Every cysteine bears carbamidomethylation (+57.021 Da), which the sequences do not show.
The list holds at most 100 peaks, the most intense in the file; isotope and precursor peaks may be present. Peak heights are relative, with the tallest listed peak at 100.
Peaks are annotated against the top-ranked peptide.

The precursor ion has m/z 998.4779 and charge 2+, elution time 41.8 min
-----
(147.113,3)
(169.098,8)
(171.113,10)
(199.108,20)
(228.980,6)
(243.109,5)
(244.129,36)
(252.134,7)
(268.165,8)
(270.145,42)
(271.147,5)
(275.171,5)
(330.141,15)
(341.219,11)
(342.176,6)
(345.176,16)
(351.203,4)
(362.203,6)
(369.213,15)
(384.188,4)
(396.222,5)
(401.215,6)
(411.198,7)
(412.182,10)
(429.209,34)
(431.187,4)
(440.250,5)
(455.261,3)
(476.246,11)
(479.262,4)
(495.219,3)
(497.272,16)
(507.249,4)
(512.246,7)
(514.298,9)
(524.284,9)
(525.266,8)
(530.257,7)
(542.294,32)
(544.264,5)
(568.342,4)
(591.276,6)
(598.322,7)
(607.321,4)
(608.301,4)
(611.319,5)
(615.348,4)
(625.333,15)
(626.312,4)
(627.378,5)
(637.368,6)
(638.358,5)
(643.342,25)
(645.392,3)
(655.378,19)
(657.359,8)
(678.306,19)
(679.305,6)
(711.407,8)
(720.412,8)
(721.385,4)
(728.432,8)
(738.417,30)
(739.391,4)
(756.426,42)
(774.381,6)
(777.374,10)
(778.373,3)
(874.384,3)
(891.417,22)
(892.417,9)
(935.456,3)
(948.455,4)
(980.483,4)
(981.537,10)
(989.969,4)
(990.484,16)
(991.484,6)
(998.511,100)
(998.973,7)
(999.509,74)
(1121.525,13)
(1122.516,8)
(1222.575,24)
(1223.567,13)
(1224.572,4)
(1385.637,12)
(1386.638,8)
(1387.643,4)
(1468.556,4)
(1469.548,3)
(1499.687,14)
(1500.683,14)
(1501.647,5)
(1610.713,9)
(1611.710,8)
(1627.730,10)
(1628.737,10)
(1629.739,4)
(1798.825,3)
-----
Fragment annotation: y1 at 147.113, y3 at 275.171, y4 at 362.203, y5 at 476.246, y6 at 591.276, y7 at 678.306, y8 at 777.374, y9 at 891.417, y10 at 990.484, y11 at 1121.525, y12 at 1222.575, y13 at 1385.637, y14 at 1499.687, y15 at 1627.730, b2 at 199.108, b3 at 270.145, b4 at 369.213, b5 at 497.272, b6 at 611.319, b7 at 774.381, y4-NH3 at 345.176, y9-NH3 at 874.384, y15-NH3 at 1610.713, b3-H2O at 252.134, b4-H2O at 351.203, b5-H2O at 479.262, a2 at 171.113, a4 at 341.219, internal PAV at 268.165, internal NSGA at 330.141, internal VQN at 342.176, internal PAVQ at 396.222, b3 13C at 271.147, y7 13C at 679.305, y8 13C at 778.373, y9 13C at 892.417, y10 13C at 991.484, y13 13C at 1386.638, y13 13C2 at 1387.643, y14 13C at 1500.683, y15-NH3 13C at 1611.710, y15 13C at 1628.737, y15 13C2 at 1629.739
Proposed peptide: TPAVQNYTMVNVSDNSGAK (99%)
Modifications: none
Calculated monoisotopic mass: 1994.9368 Da
Mass error: +2.2 ppm
Intensity explained: 40%
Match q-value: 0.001
Neutral mass: 1994.941 Da
Cleavage: one end was not made by the enzyme
Residues the ladder does not order: T1-P2, G17-A18

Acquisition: Sample conditions: organism: Metallosphaera javensis; material: whole cells; treatment: none (host monoculture). Proteolytic enzyme: trypsin. Measured on Orbitrap Exploris 480 (HCD).